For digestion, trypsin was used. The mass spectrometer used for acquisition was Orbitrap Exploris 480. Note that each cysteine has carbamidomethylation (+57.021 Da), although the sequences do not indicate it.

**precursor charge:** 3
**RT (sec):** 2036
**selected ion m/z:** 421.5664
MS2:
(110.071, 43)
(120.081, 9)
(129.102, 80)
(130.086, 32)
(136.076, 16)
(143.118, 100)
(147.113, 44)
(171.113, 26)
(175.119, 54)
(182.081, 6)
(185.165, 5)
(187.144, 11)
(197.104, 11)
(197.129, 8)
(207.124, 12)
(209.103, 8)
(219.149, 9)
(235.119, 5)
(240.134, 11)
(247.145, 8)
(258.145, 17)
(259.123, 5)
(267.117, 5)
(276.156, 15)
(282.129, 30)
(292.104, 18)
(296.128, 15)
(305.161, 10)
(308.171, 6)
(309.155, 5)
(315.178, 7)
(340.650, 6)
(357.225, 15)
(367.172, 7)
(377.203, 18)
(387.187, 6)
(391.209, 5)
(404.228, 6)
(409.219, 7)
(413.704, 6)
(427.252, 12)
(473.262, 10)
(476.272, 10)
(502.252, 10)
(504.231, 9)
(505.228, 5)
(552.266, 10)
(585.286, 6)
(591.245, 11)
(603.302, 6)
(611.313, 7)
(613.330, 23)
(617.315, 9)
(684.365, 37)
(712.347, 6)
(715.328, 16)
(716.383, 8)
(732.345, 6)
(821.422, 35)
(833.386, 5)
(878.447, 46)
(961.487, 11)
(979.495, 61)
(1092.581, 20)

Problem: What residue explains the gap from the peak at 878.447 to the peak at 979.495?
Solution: The distance between the peaks is 101.048, which fits the residue mass of threonine (T), 101.048.

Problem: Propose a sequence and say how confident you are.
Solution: AVLTGHAHVTEK - 0.99

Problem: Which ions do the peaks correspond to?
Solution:
110.071  immonium H
129.102  y1-H2O
130.086  y1-NH3
143.118  a2
147.113  y1
171.113  b2
209.103  int(HA)
258.145  y2-H2O
276.156  y2
308.171  int(AHV)
367.172  int(TGHA)
377.203  y3
409.219  int(LTGH)
476.272  y4
613.330  y5
684.365  y6
821.422  y7
878.447  y8
961.487  y9-H2O
979.495  y9
1092.581  y10